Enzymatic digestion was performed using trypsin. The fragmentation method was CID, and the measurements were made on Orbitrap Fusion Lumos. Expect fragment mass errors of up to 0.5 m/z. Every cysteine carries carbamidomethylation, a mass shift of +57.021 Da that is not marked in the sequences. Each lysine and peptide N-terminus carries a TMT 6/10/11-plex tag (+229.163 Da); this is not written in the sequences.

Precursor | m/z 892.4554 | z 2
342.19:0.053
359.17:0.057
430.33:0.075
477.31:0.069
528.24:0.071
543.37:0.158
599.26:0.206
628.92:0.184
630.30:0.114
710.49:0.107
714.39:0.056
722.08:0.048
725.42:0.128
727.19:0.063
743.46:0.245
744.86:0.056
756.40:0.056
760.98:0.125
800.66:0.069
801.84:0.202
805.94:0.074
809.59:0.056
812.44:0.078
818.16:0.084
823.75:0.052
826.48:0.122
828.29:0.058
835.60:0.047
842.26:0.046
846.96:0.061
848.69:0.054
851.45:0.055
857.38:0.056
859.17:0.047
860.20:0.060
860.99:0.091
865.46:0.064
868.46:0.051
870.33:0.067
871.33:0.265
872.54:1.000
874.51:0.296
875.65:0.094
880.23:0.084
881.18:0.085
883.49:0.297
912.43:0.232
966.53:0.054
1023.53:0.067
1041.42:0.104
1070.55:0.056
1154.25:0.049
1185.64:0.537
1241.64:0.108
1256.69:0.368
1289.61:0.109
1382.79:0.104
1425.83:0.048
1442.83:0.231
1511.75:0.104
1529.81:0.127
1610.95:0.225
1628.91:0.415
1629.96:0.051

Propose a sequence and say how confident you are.
EALSIEPTDAWSVH - 0.99

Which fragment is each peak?
y3	342.19
b1	359.17
b2	430.33
y4	528.24
b3	543.37
y5	599.26
b4	630.30
y6	714.39
b5-18	725.42
b5	743.46
b6	872.54
p-18^2+	883.49
y8	912.43
y9-18	1023.53
y9	1041.42
b8	1070.55
b9	1185.64
y11	1241.64
b10	1256.69
y13	1425.83
b11	1442.83
b12-18	1511.75
b12	1529.81
b13-18	1610.95
b13	1628.91
b13 13C	1629.96

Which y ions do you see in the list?
y3, y4, y5, y6, y8, y9, y11 and y13.

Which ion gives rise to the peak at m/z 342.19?
At m/z 342.19: y3, corresponding to the last 3 residues (SVH), charge 1+.

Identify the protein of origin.
Tetratricopeptide repeat protein 38 (Ttc38, D4ACL2), residues 248 to 261.

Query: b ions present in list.
b1, b2, b3, b4, b5, b6, b8, b9, b10, b11, b12 and b13.